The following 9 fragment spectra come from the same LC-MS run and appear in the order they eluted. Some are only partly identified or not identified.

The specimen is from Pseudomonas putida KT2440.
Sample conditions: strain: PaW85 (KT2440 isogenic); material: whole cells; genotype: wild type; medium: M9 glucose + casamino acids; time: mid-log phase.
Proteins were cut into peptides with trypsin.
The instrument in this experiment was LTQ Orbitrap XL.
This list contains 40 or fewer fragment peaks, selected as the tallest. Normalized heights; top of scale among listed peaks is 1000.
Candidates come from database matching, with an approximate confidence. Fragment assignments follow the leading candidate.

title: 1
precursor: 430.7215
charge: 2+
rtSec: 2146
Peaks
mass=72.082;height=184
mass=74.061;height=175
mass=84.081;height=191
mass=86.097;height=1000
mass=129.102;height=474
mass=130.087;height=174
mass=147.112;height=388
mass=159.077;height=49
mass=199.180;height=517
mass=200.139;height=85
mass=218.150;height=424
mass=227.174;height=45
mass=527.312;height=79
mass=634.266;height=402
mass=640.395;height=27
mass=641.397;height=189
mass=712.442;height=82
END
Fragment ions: {"Imm-K-NH3": 84.08, "Imm-L/I": 86.10, "y1-H2O": 129.10, "y1-NH3": 130.09, "y1": 147.11, "a2": 199.18, "y2-H2O": 200.14, "y2": 218.15, "b2": 227.17, "y6": 634.27}
Call: LLEGDDAK
Match confidence: moderate

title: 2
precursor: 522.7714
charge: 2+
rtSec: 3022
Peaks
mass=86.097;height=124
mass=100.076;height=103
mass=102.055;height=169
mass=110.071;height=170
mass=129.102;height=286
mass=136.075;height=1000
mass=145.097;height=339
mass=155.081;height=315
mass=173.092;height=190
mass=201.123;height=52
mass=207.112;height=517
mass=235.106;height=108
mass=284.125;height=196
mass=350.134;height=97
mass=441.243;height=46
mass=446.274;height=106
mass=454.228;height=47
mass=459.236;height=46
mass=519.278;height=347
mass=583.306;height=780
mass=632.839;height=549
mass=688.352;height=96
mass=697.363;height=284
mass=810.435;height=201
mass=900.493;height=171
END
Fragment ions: {"Imm-L/I": 86.10, "y1-H2O": 129.10, "Imm-Y": 136.08, "a2": 207.11, "b2": 235.11, "b3": 350.13, "y8²⁺": 441.24, "y4": 454.23, "y7": 810.44}
Call: YADIKYSGK
Match confidence: moderate

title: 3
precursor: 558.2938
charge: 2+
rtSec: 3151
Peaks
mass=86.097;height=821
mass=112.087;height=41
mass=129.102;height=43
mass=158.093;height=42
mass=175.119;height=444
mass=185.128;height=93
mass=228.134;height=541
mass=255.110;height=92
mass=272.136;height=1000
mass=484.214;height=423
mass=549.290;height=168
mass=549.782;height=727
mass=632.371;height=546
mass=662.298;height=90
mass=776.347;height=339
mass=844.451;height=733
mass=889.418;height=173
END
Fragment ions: {"Imm-L/I": 86.10, "Imm-R-NH3": 112.09, "y1-NH3": 158.09, "y1": 175.12, "b2-NH3": 255.11, "b2": 272.14, "b4": 484.21, "parent-H2O²⁺": 549.29, "parent-NH3²⁺": 549.78, "y6": 632.37, "y8": 844.45}
Call: RDPDLISGSR
Match confidence: moderate

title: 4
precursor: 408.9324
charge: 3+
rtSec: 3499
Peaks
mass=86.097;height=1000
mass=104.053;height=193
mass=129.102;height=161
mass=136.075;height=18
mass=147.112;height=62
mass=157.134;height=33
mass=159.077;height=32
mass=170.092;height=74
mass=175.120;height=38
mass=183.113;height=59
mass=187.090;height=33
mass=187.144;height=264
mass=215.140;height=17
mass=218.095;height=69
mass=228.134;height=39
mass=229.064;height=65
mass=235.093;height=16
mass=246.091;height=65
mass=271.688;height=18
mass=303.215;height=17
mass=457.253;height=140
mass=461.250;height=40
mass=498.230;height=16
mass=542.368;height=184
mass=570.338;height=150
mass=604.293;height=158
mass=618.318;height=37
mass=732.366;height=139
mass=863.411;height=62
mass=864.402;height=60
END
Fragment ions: {"Imm-L/I": 86.10, "y1-H2O": 129.10, "y1": 147.11, "y5²⁺": 271.69, "b4": 457.25, "y5": 542.37, "b5": 570.34}
Call: RTQAILPLKGK
Match confidence: moderate

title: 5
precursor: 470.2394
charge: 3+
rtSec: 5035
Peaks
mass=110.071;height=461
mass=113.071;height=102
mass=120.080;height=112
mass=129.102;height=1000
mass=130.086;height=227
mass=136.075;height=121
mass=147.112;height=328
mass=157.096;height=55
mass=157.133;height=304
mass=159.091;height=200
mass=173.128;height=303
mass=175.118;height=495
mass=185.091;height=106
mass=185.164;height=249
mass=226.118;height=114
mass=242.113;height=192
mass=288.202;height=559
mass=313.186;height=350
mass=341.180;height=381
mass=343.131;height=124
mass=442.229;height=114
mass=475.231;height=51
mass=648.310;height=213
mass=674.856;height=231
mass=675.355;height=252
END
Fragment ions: -
Call: unassigned

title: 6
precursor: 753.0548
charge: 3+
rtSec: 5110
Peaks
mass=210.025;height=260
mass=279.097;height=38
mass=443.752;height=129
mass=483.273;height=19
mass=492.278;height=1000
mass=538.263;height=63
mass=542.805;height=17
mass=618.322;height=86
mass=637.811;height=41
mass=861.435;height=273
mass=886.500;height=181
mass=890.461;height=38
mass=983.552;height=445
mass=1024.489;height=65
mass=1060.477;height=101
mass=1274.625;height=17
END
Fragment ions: {"y8²⁺": 443.75, "y9-H2O²⁺": 483.27, "y9²⁺": 492.28, "y10²⁺": 542.81, "b11²⁺": 637.81, "y8": 886.50, "y9": 983.55, "b9": 1060.48, "b11": 1274.63}
Call: SEQDLKETEITPPSGEKLQK
Match confidence: weak

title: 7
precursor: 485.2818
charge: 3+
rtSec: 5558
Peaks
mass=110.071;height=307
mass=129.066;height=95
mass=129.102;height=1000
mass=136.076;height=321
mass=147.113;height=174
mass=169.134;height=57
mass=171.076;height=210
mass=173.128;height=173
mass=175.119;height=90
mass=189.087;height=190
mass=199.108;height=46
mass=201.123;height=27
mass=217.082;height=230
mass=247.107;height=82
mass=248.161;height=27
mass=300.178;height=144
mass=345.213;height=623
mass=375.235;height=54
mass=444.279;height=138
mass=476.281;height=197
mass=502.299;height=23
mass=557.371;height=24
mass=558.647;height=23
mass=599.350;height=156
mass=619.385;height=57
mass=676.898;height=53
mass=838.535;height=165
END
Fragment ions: {"y1-H2O": 129.10, "y1": 147.11, "a2": 189.09, "b2": 217.08, "y2": 248.16, "y3": 345.21, "y4": 444.28, "y5": 557.37, "y12²⁺": 619.39, "y13²⁺": 676.90, "y8": 838.54}
Call: TDDGVKPAIIVPTK
Match confidence: very strong
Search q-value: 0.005
Taxon: Pseudomonas putida
Order not fixed by the main ion series: D3-K6, P7-I9

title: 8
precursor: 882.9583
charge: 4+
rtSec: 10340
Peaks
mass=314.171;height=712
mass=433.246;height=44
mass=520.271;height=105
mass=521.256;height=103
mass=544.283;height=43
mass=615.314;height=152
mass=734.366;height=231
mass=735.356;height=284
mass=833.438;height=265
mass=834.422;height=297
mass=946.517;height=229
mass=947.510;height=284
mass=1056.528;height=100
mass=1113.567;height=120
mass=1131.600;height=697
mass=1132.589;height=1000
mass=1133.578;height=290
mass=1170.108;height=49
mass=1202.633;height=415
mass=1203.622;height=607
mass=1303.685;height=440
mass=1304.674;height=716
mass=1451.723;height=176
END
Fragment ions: -
Call: no peptide assigned

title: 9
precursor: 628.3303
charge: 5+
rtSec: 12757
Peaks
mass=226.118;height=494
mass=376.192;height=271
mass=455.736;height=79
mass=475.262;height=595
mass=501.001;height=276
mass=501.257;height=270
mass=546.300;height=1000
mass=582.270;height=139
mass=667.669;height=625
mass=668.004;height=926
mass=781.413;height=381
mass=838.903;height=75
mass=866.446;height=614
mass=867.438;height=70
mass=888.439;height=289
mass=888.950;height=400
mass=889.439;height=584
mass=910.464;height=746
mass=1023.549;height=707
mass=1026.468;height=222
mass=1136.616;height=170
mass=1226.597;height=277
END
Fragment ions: -
Call: unidentified